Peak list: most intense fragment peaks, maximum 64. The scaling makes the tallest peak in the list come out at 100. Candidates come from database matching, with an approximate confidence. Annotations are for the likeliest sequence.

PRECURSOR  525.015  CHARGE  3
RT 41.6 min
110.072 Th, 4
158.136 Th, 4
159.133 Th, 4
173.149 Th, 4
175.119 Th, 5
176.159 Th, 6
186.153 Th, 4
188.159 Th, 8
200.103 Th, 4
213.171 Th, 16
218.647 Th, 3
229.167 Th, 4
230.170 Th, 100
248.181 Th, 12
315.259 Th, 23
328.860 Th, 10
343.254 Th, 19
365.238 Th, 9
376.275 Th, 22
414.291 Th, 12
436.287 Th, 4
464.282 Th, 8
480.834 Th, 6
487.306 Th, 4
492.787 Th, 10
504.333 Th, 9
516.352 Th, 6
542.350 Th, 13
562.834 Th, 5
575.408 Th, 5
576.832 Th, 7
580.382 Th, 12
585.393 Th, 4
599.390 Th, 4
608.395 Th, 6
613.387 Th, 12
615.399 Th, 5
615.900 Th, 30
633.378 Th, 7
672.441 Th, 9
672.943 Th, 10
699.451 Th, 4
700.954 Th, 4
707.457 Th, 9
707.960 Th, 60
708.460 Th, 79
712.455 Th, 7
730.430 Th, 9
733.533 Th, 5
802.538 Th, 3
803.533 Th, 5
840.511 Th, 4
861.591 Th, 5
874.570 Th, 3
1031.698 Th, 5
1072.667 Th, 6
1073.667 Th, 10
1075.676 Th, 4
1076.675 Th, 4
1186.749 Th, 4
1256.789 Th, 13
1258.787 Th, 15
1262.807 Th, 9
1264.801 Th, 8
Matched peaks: 376.275 y1+ +K[+229.1629], 733.533 y2+ +K[+229.1629], 861.591 y3+ +Q, 480.834 y4++ +V, 1031.698 y5+ +A, 516.352 y5++, 580.382 y6++ +Q, 615.900 y7++ +A, 343.254 b1+ +[+229.1629]-I, 414.291 b2+ +A, 542.350 b3+ +Q, 613.387 b4+ +A, 712.455 b5+ +V, 840.511 b6+ +Q, 599.390 b7++ +K[+229.1629], 315.259 a1+, 585.393 a4+, 230.170 cleaved tag
Suggested sequence: [+229.1629]-IAQAVQK[+229.1629]K[+229.1629] (confident, 99%)
Theoretical neutral mass: 1572.0331 Da
Bond coverage: 7 of 7
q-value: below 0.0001
Protein match: Beta-enolase (ENO3, F7C959)
Location: 342-349
Precursor neutral mass: 1572.023 Da
Order taken from the database: none

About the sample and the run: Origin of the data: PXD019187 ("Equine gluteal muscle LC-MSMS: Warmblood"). The sample under study is from Equus caballus. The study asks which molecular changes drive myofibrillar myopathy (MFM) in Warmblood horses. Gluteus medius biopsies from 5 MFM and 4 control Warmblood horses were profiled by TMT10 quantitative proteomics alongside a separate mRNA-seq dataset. Conditions of this sample: strain: Warmblood; material: gluteus medius muscle; mixed groups: myofibrillar myopathy and control horses in one TMT10 set; extract: RIPA buffer protein extract, tryptic peptides. Peptides were generated by digestion with trypsin. The mass spectrometer was Q Exactive HF.